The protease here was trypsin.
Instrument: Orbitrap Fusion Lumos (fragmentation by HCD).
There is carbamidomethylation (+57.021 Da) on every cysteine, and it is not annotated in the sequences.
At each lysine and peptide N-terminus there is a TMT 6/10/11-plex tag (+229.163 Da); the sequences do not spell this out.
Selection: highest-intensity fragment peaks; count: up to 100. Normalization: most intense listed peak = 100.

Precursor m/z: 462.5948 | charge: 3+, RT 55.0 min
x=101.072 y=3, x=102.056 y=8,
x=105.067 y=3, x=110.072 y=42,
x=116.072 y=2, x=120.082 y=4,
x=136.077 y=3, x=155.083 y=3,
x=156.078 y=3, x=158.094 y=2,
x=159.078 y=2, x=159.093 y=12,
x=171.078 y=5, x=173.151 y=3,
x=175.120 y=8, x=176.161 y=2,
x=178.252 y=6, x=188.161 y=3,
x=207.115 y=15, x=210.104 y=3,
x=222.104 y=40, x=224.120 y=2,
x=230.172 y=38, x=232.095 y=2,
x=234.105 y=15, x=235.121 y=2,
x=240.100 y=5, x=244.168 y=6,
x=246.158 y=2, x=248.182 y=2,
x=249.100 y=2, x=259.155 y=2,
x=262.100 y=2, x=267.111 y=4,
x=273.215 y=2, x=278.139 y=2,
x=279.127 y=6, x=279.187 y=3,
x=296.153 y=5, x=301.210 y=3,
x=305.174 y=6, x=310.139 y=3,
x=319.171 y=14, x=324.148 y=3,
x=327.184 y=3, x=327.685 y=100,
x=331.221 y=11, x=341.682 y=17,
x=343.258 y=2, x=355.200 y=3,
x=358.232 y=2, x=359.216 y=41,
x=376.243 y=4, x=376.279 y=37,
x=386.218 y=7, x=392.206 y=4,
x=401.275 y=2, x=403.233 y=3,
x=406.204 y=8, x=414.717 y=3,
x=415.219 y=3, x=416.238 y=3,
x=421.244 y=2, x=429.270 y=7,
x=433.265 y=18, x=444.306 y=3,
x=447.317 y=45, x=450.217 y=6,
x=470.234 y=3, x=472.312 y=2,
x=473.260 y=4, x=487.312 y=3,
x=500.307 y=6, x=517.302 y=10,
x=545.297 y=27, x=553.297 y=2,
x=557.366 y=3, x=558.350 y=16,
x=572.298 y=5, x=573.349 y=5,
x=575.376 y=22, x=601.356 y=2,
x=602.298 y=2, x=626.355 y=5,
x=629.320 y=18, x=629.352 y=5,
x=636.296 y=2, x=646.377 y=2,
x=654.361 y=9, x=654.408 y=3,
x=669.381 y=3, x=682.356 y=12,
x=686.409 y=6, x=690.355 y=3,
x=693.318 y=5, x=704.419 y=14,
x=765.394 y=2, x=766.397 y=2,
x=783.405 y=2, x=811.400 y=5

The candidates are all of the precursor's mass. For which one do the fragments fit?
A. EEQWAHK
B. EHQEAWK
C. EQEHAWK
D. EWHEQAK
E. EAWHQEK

Candidate D. Matched b and y ions by option: 2 for A, 2 for B, 2 for C, 12 for D and 2 for E.

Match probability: 99%
Fragment annotation: 376.279 y1+; 447.317 y2+; 575.376 y3+; 704.419 y4+; 421.244 y5++; 359.216 b1+; 545.297 b2+; 682.356 b3+; 341.682 b3++; 811.400 b4+; 406.204 b4++; 470.234 b5++; 557.366 y3-H2O+; 558.350 y3-NH3+; 686.409 y4-H2O+; 331.221 a1+; 517.302 a2+; 654.361 a3+; 783.405 a4+; 249.100 int(HE-H2O); 267.111 int(HE); 296.153 int(WH-CO); 324.148 int(WH); 101.072 imm Q; 102.056 imm E; 110.072 imm H; 159.093 imm W; 230.172 intact tag